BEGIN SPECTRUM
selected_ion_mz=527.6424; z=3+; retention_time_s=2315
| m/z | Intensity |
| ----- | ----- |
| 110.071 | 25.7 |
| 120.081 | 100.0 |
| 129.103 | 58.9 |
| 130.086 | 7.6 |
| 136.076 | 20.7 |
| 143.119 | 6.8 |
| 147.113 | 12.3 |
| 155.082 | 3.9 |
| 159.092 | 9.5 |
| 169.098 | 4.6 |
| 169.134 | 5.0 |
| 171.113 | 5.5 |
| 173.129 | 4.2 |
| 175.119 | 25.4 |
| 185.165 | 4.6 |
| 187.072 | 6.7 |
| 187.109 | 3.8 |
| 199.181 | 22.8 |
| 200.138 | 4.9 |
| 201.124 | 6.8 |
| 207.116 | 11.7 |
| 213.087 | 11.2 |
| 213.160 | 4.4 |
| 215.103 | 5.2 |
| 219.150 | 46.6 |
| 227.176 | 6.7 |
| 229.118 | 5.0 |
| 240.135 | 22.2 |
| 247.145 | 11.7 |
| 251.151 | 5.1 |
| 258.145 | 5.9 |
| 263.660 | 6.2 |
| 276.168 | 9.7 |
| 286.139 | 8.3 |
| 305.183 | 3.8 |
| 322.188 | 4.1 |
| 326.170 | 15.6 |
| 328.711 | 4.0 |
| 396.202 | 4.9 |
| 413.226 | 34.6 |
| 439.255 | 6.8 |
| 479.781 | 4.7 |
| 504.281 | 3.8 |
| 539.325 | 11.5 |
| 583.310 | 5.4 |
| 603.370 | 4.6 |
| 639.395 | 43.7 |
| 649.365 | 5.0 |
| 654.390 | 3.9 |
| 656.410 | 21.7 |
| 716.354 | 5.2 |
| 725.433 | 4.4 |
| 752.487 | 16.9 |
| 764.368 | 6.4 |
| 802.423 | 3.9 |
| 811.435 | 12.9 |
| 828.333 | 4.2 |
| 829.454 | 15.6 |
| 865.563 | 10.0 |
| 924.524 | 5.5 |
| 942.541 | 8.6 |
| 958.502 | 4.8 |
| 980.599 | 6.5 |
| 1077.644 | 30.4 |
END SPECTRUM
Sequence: FVEKPDLLLLHTR
Confidence: 99%
Chemical formula: C74H121N19O19 | Calculated monoisotopic mass: 1579.9086 Da | Share of listed intensity explained: 69% | Bonds covered: 11 of 12 | Observed mass: 1579.905 Da
Fragment ions:
m/z 110.071: imm H
m/z 120.081: imm F
m/z 175.119: y1
m/z 199.181: int LL-CO
m/z 201.124: int VE-CO
m/z 207.116: y3²⁺
m/z 213.087: int PD
m/z 219.150: a2
m/z 227.176: int LL
m/z 229.118: int VE
m/z 240.135: int EK-H2O
m/z 247.145: b2
m/z 251.151: int LH
m/z 258.145: int EK
m/z 263.660: y4²⁺
m/z 276.168: y2
m/z 326.170: int PDL
m/z 396.202: y3-NH3
m/z 413.226: y3
m/z 439.255: int PDLL
m/z 504.281: b4
m/z 539.325: y9²⁺
m/z 603.370: y10²⁺
m/z 639.395: y5
m/z 716.354: b6
m/z 752.487: y6
m/z 811.435: b7-H2O
m/z 829.454: b7
m/z 865.563: y7
m/z 924.524: b8-H2O
m/z 942.541: b8
m/z 980.599: y8
m/z 1077.644: y9

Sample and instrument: Protease for the digest: trypsin. Precursor fragmentation: HCD.